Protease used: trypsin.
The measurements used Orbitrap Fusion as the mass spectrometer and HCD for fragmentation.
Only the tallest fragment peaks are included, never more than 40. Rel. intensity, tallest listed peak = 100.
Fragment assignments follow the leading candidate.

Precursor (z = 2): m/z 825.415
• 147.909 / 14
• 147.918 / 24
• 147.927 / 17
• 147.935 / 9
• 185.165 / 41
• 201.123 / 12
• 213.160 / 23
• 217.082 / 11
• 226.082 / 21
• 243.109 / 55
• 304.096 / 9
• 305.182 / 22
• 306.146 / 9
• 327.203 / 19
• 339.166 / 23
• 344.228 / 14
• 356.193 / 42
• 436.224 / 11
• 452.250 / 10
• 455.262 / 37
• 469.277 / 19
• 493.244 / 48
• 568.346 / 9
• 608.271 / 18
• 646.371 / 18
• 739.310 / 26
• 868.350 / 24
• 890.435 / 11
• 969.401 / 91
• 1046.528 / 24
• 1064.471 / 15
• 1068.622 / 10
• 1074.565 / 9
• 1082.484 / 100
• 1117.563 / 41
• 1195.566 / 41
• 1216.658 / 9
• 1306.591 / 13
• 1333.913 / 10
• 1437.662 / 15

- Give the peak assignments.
  185.165,a2
201.123,y2-NH3
213.160,b2
243.109,int. NQ
304.096,int. MDG
305.182,y3
327.203,b3
356.193,int. LNQ
436.224,y4
455.262,b4
469.277,int. LNQL
493.244,y5
568.346,b5
608.271,y6
739.310,y7
868.350,y8
969.401,y9
1064.471,y10-H2O
1082.484,y10
1195.566,y11
1306.591,y12-NH3
1437.662,y13

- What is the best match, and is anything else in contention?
  VLNQLLTEMDGMSAK 99%

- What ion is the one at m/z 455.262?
  Identity of m/z 455.262: b4 - the first 4 residues (VLNQ), charge 1+.